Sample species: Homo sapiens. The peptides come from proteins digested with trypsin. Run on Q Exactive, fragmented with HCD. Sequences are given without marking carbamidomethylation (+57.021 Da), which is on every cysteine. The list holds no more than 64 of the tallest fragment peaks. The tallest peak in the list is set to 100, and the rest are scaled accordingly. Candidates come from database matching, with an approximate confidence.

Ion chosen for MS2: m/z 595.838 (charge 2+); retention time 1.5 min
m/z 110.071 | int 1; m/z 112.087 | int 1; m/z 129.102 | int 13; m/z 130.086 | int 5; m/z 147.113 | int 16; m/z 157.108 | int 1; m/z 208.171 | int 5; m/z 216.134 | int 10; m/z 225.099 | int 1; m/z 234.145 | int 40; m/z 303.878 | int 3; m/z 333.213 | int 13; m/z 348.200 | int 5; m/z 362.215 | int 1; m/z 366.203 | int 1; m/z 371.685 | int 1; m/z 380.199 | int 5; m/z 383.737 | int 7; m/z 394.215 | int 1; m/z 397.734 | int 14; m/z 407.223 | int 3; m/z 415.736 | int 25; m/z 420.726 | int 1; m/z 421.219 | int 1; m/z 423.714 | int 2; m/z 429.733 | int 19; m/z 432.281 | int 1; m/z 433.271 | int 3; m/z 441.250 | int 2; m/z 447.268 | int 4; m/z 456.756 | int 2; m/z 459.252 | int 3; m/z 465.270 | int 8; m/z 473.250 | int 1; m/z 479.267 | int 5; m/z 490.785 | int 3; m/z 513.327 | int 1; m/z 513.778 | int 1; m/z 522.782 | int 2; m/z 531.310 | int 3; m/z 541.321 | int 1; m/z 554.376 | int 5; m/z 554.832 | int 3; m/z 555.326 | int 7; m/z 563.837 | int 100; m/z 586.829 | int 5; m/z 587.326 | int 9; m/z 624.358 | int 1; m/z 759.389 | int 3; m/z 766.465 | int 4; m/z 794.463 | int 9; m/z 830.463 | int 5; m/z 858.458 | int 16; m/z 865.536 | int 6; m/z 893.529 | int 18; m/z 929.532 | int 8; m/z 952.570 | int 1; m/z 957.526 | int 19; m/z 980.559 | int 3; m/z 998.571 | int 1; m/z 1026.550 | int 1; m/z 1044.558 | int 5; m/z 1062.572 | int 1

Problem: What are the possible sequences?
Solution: RKQQM[Oxidation]AVVSK
Confidence in the match: very strong, 99%

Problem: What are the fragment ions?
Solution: precursor-CH4SO 2+ (563.837) | y2 (234.145) | b7 2+ (429.733) | b8 (957.526) | b8-CH4SO (893.529) | y1 (147.113) | b7 (858.458) | y1-H2O (129.102) | y3 (333.213) | y2-H2O (216.134) | b7-CH4SO (794.463) | precursor-NH3 2+ (587.326) | a8 (929.532) | a7 (830.463) | b9 (1044.558) | y1-NH3 (130.086) | b6 2+ (380.199) | b8 2+ (479.267) | precursor-H2O 2+ (586.829) | b6 (759.389) | b9-CH4SO (980.559) | b9 2+ (522.782) | b7-NH3 2+ (421.219) | b7-H2O 2+ (420.726) | a4 (513.327) | b9-H2O (1026.550) | y4 (432.281) | b6-NH3 2+ (371.685) | b4 (541.321) | R-NH3 immonium (112.087) | b9-H2O 2+ (513.778) | b5-CH4SO (624.358)